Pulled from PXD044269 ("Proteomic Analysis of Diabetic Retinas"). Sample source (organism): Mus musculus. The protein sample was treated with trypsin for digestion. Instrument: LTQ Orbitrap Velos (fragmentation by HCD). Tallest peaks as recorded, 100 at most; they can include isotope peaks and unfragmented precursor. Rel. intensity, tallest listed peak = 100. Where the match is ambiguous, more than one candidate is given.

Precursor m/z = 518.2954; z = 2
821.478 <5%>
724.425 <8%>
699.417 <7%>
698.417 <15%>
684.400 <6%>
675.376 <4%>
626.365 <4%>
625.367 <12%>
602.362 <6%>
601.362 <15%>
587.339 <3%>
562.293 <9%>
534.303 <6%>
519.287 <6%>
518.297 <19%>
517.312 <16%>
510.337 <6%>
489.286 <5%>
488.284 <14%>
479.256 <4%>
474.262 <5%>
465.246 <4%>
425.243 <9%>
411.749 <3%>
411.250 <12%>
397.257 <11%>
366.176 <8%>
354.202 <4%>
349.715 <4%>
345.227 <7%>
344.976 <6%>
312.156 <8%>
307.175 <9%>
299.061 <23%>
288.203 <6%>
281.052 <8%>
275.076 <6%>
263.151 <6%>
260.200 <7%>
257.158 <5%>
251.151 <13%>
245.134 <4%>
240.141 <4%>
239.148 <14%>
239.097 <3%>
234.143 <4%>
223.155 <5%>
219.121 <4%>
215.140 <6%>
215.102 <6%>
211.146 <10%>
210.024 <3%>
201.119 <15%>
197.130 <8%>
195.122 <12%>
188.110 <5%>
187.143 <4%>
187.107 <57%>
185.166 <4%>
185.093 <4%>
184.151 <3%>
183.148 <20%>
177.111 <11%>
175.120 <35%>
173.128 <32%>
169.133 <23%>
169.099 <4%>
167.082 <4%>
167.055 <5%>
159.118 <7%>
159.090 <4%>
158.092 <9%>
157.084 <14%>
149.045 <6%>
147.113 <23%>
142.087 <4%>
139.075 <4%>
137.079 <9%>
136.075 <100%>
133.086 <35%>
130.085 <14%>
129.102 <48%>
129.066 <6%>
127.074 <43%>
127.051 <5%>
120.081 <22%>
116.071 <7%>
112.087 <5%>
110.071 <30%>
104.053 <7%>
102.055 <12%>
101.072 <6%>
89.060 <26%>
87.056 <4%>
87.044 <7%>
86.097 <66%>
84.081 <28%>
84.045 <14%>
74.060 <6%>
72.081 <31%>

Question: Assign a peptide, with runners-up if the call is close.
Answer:
1. DVPVDLHLK	0.99

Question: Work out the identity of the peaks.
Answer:
- 72.08: imm V
- 84.08: imm K-NH3
- 86.10: imm L/I
- 110.07: imm H
- 129.10: y1-H2O
- 130.09: y1-NH3
- 147.11: y1
- 187.11: a2
- 188.11: a2 13C
- 215.10: b2
- 260.20: y2
- 312.16: b3
- 354.20: y6-NH3++
- 366.18: int(DLH)
- 397.26: y3
- 411.25: y7++
- 411.75: y7++ 13C
- 465.25: int(VDLH)
- 510.34: y4
- 518.30: precursor++
- 625.37: y5
- 626.37: y5 13C
- 724.43: y6
- 821.48: y7

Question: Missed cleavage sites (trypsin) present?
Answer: None.

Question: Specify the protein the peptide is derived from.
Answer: BBSome complex member BBS2 (Bbs2, Q9CWF6), residues 450 to 458.

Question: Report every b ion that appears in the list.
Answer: b2 and b3.

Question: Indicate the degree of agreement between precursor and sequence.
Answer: The error is +0.2 ppm relative to the theoretical m/z of 518.2953.